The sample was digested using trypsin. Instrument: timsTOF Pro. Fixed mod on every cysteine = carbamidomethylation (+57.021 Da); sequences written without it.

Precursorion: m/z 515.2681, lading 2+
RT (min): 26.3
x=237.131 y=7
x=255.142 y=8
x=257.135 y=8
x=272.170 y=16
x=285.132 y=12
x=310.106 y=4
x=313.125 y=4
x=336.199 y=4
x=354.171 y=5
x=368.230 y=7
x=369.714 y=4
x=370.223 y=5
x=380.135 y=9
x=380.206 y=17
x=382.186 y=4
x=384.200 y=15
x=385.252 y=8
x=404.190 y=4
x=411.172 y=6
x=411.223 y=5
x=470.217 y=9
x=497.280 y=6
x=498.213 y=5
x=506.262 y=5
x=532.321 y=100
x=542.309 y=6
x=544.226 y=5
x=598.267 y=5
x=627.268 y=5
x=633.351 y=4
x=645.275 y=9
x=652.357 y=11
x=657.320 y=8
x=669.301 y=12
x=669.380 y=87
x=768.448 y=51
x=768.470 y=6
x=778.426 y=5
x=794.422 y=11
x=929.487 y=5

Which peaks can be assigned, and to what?
y2 +PR: 272.170
y3 +L: 385.252
y4 +F: 532.321
y5 +H: 669.380
y6 +V: 768.448
b4: 498.213
b5 +F: 645.275
y2-17: 255.142
y3-17: 368.230
y5-17: 652.357
b5-18: 627.268
a4: 470.217
parent-18^2: 506.262
int(HF): 285.132
int(VHF): 384.200

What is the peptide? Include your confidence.
TCVHFLPR (0.99)